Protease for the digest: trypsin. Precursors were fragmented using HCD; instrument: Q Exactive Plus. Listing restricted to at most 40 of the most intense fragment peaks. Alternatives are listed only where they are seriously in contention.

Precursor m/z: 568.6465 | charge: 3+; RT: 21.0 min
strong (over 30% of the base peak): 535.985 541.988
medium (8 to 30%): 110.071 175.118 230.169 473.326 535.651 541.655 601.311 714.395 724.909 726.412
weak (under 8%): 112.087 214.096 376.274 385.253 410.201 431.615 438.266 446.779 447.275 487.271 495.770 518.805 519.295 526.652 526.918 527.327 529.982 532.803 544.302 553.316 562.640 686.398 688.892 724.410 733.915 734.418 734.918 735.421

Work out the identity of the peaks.
376.274 = y1 +K[+229.1629] | 473.326 = y2 +P | 495.770 = y6^2 | 487.271 = b2 +[+229.1629]-EQ | 601.311 = b3 +N | 714.395 = b4 +I | 532.803 = b7^2 +PPR | 446.779 = y6-H3PO4^2 | 686.398 = a4 | 535.985 = precursor-H3PO4^3 | 562.640 = precursor-H2O^3 | 112.087 = imm. R-NH3 | 230.169 = cleaved tag

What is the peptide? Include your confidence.
[+229.1629]-EQNIPPRS[+79.9663]PK[+229.1629], probability 0.99

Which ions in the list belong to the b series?
b2, b3, b4 and b7.

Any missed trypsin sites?
1 missed: after R7.

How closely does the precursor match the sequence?
theoretical_mz=568.6464; error=+0.2 ppm.